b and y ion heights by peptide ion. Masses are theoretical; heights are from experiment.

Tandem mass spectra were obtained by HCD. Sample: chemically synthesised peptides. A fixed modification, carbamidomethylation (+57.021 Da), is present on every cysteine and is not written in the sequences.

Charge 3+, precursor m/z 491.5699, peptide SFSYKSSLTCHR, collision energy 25
619.80  100 y10^2, 235.11  13 b2, 573.26  13 y4, 494.75  11 y8^2, 576.28  9 y9^2, 472.21  8 y3, 860.40  7 y7, 693.34  6 y11^2, 287.13  4 y4^2, 312.18  3 y2,
773.37  3 y6, 787.36  3 b7, 175.12  2 y1, 322.14  2 b3, 430.71  2 y7^2, 686.34  2 y5, 900.45  1 b8

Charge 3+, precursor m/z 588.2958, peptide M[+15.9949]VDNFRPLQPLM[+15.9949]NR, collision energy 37
646.33  100 y5, 758.89  81 y12^2, 701.37  56 y11^2, 175.12  39 y1, 247.11  28 b2, 323.67  22 y5^2, 644.35  22 y10^2, 984.53  22 y8, 289.16  17 y2, 436.20  17 y3,
808.42  17 y13^2, 549.28  14 y4, 570.82  14 y9^2, 362.14  11 b3, 774.39  8 y6, 779.35  6 b6, 989.49  6 b8, 390.18  3 b6^2, 492.77  3 y8^2

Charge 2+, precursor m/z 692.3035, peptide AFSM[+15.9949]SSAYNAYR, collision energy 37
931.43  100 y8, 844.39  55 y7, 686.33  39 y5, 757.36  39 y6, 175.12  24 y1, 219.11  24 b2, 523.26  23 y4, 306.14  13 b3, 338.18  12 y2, 409.22  12 y3,
1165.49  7 y10, 1078.46  4 y9

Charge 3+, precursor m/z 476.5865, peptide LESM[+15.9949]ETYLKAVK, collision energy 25
593.31  100 y10^2, 657.83  36 y11^2, 243.13  24 b2, 951.55  7 y8, 147.11  6 y1, 549.80  6 y9^2, 721.46  5 y6, 317.22  4 y3, 558.40  4 y5, 822.51  4 y7,
411.76  3 y7^2, 445.31  3 y4, 476.28  2 y8^2, 246.18  1 y2

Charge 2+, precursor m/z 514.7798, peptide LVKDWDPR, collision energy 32
272.17  100 y2, 175.12  16 y1, 757.39  12 b6, 816.40  10 y6, 688.30  8 y5, 456.28  5 b4, 213.16  3 b2, 408.70  2 y6^2, 458.24  2 y7^2, 573.28  2 y4,
387.20  1 y3, 642.36  1 b5